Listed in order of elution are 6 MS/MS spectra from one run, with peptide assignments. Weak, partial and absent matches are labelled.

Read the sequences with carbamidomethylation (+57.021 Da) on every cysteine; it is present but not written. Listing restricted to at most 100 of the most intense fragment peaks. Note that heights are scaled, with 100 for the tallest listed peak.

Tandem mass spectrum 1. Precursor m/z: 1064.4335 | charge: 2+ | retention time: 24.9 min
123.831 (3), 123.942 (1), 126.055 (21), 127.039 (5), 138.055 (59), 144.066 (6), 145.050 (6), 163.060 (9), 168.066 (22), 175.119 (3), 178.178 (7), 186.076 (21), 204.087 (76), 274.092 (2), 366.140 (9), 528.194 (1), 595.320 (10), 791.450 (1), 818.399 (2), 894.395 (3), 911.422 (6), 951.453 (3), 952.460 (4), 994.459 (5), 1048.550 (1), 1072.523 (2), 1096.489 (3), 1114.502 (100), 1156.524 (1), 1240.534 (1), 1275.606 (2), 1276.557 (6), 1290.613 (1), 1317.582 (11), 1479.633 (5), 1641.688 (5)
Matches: {"SNDSGIYR, glycosylated (about 1216 Da of glycan, composition uncertain)": 0.90}
Annotation: 1114.502 -> Y1, 204.087 -> HexNAc oxonium, 138.055 -> HexNAc fragment oxonium, 168.066 -> HexNAc-2H2O oxonium, 186.076 -> HexNAc-H2O oxonium, 1317.582 -> Y2, 595.320 -> y_5, 366.140 -> HexHexNAc oxonium, 144.066 -> HexNAc fragment oxonium, 911.422 -> Y0, 1479.633 -> Y3, 1641.688 -> Y4, 175.119 -> y_1, 528.194 -> Hex2HexNAc oxonium

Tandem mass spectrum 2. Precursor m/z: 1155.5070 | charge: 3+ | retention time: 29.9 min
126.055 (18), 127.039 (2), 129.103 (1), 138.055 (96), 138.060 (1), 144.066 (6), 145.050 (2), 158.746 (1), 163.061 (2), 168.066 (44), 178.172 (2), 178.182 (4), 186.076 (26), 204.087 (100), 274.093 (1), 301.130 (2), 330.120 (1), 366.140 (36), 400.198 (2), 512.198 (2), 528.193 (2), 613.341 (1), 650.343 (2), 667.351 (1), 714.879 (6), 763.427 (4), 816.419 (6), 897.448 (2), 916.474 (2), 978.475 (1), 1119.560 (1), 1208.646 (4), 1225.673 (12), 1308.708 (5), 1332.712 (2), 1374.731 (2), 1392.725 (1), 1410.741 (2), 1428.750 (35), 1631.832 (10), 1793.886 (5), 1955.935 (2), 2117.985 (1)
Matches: {"YHVLHINTTK plus an N-glycan near 2239 Da; its composition is open": 0.90}
Annotation: 204.087 -> HexNAc oxonium, 138.055 -> HexNAc fragment oxonium, 168.066 -> HexNAc-2H2O oxonium, 366.140 -> HexHexNAc oxonium, 1428.750 -> Y1, 186.076 -> HexNAc-H2O oxonium, 1225.673 -> Y0, 1631.832 -> Y2, 144.066 -> HexNAc fragment oxonium, 816.419 -> Y2^2, 714.879 -> Y1^2, 1793.886 -> Y3, 763.427 -> b_6, 528.193 -> Hex2HexNAc oxonium, 301.130 -> b_2, 650.343 -> b_5, 897.448 -> Y3^2, 512.198 -> HexHexNAcFuc oxonium, 400.198 -> b_3, 1955.935 -> Y4, 2117.985 -> Y5, 613.341 -> Y0^2, 978.475 -> Y4^2, 129.103 -> y_1-H2O

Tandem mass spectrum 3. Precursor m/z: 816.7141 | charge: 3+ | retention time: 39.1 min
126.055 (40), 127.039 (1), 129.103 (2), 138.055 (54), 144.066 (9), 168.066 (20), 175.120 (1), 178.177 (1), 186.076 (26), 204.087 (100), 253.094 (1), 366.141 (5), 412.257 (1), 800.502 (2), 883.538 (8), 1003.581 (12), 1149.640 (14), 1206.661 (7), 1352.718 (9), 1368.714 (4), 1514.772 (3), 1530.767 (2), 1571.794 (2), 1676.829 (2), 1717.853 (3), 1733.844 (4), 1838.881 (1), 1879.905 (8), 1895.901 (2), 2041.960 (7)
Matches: unknown

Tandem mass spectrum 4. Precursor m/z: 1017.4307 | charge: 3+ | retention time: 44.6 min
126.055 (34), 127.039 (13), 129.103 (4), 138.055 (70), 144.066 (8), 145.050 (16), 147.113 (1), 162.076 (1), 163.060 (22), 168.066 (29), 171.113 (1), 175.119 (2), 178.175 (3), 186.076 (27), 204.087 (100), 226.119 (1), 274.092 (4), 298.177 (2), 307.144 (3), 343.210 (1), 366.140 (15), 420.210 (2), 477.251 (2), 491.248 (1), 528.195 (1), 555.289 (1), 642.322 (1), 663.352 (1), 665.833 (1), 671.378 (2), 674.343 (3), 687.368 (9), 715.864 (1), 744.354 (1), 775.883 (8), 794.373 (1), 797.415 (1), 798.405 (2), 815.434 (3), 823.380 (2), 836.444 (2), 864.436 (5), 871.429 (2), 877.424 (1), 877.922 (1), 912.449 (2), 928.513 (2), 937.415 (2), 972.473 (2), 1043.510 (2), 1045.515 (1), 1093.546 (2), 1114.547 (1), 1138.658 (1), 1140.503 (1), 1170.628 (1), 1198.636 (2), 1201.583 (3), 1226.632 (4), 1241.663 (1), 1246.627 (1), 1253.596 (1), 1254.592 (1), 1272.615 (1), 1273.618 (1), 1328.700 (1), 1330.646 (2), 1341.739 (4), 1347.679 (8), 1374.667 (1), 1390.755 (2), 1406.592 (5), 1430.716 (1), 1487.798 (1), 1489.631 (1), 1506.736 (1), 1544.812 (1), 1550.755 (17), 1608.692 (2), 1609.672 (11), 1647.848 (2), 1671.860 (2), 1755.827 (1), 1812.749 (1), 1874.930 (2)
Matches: {"TPVLN(HexNAc2Hex8)CSVAVCK": 0.90}
Annotation: 204.087 -> HexNAc oxonium, 138.055 -> HexNAc fragment oxonium, 168.066 -> HexNAc-2H2O oxonium, 186.076 -> HexNAc-H2O oxonium, 1550.755 -> Y1, 366.140 -> HexHexNAc oxonium, 144.066 -> HexNAc fragment oxonium, 775.883 -> Y1^2, 1347.679 -> Y0, 129.103 -> y_1-H2O, 307.144 -> y_2, 674.343 -> Y0^2, 1201.583 -> b_11, 477.251 -> y_4, 871.429 -> b_8, 937.415 -> y_8, 823.380 -> y_7, 298.177 -> b_3, 877.922 -> Y2^2 iso1, 147.113 -> y_1, 528.195 -> Hex2HexNAc oxonium, 171.113 -> a_2, 877.424 -> Y2^2, 1246.627 -> y_11, 663.352 -> y_6

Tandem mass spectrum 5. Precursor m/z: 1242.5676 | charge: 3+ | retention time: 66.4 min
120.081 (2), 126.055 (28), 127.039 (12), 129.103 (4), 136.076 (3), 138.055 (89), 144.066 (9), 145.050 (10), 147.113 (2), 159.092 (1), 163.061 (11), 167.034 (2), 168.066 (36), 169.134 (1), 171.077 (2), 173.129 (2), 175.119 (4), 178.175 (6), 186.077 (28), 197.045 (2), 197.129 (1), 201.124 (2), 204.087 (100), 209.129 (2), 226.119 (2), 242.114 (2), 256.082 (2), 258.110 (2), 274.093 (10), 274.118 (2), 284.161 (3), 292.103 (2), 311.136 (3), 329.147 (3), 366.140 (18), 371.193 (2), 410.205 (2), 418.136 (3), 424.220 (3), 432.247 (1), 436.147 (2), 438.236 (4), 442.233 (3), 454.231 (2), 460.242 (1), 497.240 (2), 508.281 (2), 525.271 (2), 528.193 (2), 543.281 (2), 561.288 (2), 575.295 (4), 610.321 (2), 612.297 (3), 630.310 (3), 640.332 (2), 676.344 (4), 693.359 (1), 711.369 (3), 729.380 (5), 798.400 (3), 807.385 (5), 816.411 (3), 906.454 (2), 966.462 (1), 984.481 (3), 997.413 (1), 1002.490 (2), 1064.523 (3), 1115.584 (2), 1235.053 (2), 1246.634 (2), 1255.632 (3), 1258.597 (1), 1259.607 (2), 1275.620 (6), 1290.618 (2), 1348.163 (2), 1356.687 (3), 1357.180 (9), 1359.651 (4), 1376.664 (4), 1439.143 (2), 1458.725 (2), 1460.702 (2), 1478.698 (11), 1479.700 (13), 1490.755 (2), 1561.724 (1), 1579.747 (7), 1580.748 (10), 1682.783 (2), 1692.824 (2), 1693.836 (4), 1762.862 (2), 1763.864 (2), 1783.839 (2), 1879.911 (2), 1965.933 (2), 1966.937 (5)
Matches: unidentified

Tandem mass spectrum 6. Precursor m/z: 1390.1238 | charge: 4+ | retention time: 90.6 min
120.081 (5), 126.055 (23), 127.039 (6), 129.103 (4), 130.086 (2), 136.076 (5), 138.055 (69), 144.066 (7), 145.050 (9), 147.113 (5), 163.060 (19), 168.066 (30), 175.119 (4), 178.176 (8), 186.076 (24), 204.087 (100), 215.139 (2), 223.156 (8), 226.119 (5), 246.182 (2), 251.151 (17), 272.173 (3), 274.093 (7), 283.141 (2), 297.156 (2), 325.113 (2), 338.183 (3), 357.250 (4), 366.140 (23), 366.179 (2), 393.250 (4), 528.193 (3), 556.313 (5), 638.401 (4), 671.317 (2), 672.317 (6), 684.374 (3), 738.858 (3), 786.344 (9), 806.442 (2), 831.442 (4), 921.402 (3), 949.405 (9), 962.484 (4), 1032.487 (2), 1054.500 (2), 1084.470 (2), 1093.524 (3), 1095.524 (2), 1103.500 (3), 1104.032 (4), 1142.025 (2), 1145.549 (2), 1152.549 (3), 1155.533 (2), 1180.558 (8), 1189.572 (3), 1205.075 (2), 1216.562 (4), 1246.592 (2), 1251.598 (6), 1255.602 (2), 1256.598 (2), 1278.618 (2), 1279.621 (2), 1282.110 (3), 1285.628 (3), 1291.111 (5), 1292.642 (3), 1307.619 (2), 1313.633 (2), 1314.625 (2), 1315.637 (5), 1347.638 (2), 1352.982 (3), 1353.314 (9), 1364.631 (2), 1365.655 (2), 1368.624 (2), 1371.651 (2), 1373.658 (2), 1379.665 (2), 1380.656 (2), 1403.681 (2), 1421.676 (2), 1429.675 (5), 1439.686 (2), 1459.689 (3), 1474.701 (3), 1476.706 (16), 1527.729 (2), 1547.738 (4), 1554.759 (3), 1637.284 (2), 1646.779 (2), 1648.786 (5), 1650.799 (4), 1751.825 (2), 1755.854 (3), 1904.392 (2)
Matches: {"HLSFGEDYPGIVNPLDHTNVTAPQASMMFQYFVK carrying about 1703 Da of N-glycan of unsettled composition, taking the precursor as the M+1 isotope peak": 0.90}
Annotation: 204.087 -> HexNAc oxonium, 138.055 -> HexNAc fragment oxonium, 168.066 -> HexNAc-2H2O oxonium, 186.076 -> HexNAc-H2O oxonium, 366.140 -> HexHexNAc oxonium, 251.151 -> b_2, 1476.706 -> y_12, 949.405 -> b_8, 786.344 -> b_7, 1353.314 -> Y1^3 iso1, 1180.558 -> y_9, 223.156 -> a_2, 144.066 -> HexNAc fragment oxonium, 1251.598 -> y_10, 1429.675 -> b_13, 136.076 -> imm. Y, 226.119 -> PQ internal, 1315.637 -> b_12, 120.081 -> imm. F, 147.113 -> y_1, 1648.786 -> y_14, 556.313 -> y_4, 831.442 -> y_6, 393.250 -> y_3, 1547.738 -> y_13, 129.103 -> y_1-H2O, 1216.562 -> b_11, 962.484 -> y_7, 684.374 -> y_5, 738.858 -> y_12^2, 1093.524 -> y_8, 528.193 -> Hex2HexNAc oxonium, 1352.982 -> Y1^3, 338.183 -> b_3, 1189.572 -> b_22^2, 1474.701 -> Y3^3, 1459.689 -> y_12-NH3, 671.317 -> b_6, 246.182 -> y_2, 297.156 -> APQ internal, 1145.549 -> b_21-NH3^2, 1379.665 -> y_11, 366.179 -> LDH internal, 130.086 -> y_1-NH3

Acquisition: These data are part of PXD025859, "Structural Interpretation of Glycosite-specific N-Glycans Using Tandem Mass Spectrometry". Conditions of this sample: organism: Mus musculus; material: brain; treatment: untreated; extract: MAX glycopeptide enrichment. The protease used was trypsin. Instrument and fragmentation method: Orbitrap Fusion Lumos, HCD.